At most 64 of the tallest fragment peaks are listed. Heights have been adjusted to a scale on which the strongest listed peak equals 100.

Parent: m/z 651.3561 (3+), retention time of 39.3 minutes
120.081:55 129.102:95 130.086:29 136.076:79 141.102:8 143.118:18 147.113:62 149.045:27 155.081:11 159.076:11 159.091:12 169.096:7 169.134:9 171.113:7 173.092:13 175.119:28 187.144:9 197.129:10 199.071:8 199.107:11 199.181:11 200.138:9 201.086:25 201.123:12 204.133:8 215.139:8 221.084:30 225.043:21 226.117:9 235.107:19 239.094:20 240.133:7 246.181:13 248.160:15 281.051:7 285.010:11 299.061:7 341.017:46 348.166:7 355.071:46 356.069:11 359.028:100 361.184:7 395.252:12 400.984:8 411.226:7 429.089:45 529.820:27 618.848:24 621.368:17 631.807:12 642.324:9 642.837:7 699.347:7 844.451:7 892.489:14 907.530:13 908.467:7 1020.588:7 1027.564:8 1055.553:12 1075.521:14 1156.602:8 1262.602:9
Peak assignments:
129.102	y1-H2O
130.086	y1-NH3
147.113	y1
246.181	y2
621.368	b5
Possible identities:
* KLELHPVQVM[Oxidation]SADEIVK, probability 60%
* something unlisted, probability 40%

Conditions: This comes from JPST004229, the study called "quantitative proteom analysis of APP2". The sample was sourced from Arabidopsis thaliana. Proteins were cut into peptides with trypsin. Measured on Orbitrap Exploris 480 (HCD).